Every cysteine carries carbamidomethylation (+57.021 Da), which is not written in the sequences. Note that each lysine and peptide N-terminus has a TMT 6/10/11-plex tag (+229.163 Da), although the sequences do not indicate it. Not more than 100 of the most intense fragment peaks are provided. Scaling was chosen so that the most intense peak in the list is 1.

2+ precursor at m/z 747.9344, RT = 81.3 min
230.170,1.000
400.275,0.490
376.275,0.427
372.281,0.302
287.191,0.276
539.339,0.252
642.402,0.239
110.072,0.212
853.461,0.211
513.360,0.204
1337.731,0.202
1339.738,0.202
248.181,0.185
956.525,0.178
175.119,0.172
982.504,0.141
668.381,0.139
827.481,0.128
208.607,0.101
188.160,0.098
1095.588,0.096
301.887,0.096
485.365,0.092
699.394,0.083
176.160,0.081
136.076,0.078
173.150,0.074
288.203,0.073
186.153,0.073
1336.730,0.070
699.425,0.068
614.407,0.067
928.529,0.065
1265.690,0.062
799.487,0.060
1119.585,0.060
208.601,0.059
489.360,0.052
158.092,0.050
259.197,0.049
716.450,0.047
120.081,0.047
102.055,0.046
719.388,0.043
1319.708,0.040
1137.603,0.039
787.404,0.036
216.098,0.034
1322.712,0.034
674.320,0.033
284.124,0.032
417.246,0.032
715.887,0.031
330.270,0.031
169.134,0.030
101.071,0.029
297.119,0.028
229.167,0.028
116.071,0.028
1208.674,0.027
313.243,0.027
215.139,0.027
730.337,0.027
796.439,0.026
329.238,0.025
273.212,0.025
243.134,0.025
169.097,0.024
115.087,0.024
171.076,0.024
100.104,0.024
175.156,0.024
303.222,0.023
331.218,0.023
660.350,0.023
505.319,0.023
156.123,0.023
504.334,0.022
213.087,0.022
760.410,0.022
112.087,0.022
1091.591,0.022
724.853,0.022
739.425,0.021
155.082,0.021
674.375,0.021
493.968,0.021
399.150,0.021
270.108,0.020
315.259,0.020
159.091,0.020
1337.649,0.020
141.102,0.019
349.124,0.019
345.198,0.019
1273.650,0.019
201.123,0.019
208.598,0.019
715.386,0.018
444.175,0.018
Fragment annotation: imm. Q (101.071); imm. E (102.055); imm. Y (136.076); internal IE-CO (215.139); whole tag (230.170); internal IE (243.134); a_1 (259.197); b_1 (287.191); a_2 (372.281); y_1 (376.275); b_2 (400.275); internal EGQE (444.175); a_3 (485.365); b_3 (513.360); y_2 (539.339); a_4 (614.407); b_4 (642.402); y_3 (668.381); b_5 (699.425); p-NH3²⁺ (739.425); y_4 (796.439); a_6 (799.487); b_6 (827.481); y_5 (853.461); a_7 (928.529); b_7 (956.525); y_6 (982.504); a_8 (1091.591); y_7 (1095.588); b_8 (1119.585); y_8 (1208.674)
Putative IDs:
  GLIEGQEYK (prob. 0.99)
Modified residues: only the fixed ones | Theoretical neutral mass: 1493.8495 Da | Precursor mass error: +3.1 ppm | Bond coverage: 8 of 8 | Protein's organism: Mus musculus | Neutral mass: 1493.854 Da | Order not fixed by the main ion series: none

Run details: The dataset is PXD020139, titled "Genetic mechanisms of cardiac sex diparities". Species of origin: Mus musculus. Recorded for this sample: material: heart; mixed conditions: sexes and strains or genotypes in one TMT set; fraction: 3. Digestion protease: trypsin. MS2 spectra: HCD, acquired on Q Exactive HF.